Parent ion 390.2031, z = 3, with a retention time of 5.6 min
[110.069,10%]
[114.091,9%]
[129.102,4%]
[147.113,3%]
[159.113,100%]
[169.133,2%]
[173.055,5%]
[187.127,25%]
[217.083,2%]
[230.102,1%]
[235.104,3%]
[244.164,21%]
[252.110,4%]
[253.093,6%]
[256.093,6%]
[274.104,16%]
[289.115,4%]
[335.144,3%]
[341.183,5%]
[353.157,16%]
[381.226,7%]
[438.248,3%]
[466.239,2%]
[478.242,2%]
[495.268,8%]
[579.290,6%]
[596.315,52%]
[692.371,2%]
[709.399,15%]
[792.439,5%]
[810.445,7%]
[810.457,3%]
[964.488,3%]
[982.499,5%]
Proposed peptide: SVGDTITNHPK (prob. 99%)
Precursor mass error: -0.8 ppm; Intensity explained: 83%; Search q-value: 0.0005; Residues whose order the peaks leave open: S1-V2, G3-D4
Annotated peaks: a2 at 159.11 | y5 at 596.32 | y2 at 244.16 | int. TNH at 353.16 | int. GDT at 274.10 | y6 at 709.40 | H immonium at 110.07 | y4 at 495.27 | y3 at 381.23 | y7 at 810.45 | int. GDT-H2O at 256.09 | y5-NH3 at 579.29 | y9 at 982.50 | y7-H2O at 792.44 | int. GD at 173.06 | y1-H2O at 129.10 | int. NH at 252.11 | y1 at 147.11 | y9-H2O at 964.49 | int. TNH-H2O at 335.14 | int. DT at 217.08 | int. ITNH at 466.24 | y4-NH3 at 478.24 | y6-NH3 at 692.37

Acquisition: The protein sample was treated with trypsin for digestion.